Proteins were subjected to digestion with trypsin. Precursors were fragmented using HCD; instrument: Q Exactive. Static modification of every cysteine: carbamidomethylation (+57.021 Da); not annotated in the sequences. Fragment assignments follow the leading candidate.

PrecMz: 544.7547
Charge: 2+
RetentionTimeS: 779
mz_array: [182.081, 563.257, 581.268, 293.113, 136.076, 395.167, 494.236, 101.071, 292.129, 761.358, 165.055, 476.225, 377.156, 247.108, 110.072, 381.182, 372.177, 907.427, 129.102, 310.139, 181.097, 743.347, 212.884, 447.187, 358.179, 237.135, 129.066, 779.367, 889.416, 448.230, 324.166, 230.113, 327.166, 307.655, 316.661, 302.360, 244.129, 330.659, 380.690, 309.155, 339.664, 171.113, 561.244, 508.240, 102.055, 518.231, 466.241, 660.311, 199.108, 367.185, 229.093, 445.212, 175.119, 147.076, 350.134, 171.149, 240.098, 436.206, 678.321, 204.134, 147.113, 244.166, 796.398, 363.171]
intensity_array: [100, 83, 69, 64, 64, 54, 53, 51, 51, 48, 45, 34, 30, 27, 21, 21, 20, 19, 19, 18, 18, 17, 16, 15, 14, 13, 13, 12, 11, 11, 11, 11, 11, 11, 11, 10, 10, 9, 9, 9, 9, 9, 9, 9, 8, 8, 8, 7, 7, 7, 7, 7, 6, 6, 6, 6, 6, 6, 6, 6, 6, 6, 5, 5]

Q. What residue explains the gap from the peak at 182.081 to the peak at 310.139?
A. Taking the difference yields 128.058, in agreement with glutamine (Q), residue mass 128.059.

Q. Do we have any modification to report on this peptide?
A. None.

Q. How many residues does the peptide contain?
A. 9 amino acid residues.

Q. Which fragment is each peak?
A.
y1 +Y: 182.081
y2 +Q: 310.139
y4 +PT: 508.240
b3 +EQH: 395.167
b4 +V: 494.236
b5 +S: 581.268
b6 +P: 678.321
b6(2+): 339.664
b7 +T: 779.367
b8 +Q: 907.427
y2-H2O: 292.129
y2-NH3: 293.113
b2-H2O: 240.098
b3-H2O: 377.156
b4-H2O: 476.225
b5-H2O: 563.257
b6-H2O: 660.311
b6-H2O(2+): 330.659
b7-H2O: 761.358
b7-H2O(2+): 381.182
b8-H2O: 889.416
b8-H2O(2+): 445.212
a1: 102.055
a2: 230.113
a4: 466.241
int(PT-CO): 171.113
int(PT-H2O): 181.097
int(PT): 199.108
int(HV): 237.135
int(PTQ-H2O): 309.155
int(HVS): 324.166
int(PTQ): 327.166
imm. Q: 101.071
imm. H: 110.072
imm. Y: 136.076

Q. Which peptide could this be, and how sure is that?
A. EQHVSPTQY (confidence 0.99)

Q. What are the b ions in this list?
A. b3, b4, b5, b6, b7 and b8.